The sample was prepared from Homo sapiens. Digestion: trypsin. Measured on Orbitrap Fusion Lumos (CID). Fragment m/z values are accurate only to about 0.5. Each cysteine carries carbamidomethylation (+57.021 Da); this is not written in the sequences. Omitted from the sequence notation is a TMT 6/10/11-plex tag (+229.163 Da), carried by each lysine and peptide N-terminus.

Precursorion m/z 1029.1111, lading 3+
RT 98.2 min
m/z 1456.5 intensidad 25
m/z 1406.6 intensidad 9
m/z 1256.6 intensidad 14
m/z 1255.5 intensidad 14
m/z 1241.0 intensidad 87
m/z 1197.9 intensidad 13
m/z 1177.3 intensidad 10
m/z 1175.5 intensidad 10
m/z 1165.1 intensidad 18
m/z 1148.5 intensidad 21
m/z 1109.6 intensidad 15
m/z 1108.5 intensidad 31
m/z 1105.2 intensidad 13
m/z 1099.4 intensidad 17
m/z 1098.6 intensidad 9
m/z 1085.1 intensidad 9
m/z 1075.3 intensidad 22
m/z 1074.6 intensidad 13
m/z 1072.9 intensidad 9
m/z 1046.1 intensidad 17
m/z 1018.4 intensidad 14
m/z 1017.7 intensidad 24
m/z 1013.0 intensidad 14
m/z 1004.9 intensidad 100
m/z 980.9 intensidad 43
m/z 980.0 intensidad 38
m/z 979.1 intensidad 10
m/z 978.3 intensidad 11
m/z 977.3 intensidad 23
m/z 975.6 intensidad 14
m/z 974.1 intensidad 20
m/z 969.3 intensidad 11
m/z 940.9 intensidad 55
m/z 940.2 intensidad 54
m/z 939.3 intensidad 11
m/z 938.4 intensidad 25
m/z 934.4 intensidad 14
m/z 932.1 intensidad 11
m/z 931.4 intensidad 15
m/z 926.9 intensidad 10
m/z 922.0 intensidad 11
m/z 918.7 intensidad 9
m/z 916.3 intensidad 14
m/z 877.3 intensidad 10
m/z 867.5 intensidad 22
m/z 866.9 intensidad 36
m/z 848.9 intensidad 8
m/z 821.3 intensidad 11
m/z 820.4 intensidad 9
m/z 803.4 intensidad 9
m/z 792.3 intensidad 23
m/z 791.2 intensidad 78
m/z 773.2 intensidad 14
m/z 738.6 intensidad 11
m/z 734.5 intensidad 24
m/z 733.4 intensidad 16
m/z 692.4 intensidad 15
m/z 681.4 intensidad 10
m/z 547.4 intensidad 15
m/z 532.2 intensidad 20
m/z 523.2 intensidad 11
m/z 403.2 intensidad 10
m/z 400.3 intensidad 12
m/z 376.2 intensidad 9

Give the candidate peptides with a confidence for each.
* AVFGESGGGGGS(+79.97)GEDEQFLGFGSDEEVR (prob. 98%)

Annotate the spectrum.
403.2 y3; 532.2 y4; 734.5 y6; 791.2 y7; 938.4 y8; 1108.5 y10; 1255.5 y11; 692.4 y12²⁺; 1105.2 y21²⁺; 1177.3 y23²⁺; 400.3 b2; 547.4 b3; 733.4 b5; 820.4 b6; 877.3 b7; 934.4 b8; 1046.1 b19²⁺; 1074.6 b20²⁺; 1148.5 b21²⁺; 1406.6 b26²⁺; 738.6 b15-H3PO4²⁺; 866.9 b17-H3PO4²⁺; 940.2 b18-H3PO4²⁺; 792.3 y7 M+1; 939.3 y8 M+1; 1109.6 y10 M+1; 1256.6 y11 M+1

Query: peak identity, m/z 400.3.
m/z 400.3 is assigned as b2, that is, the first 2 residues (AV), charge 1+.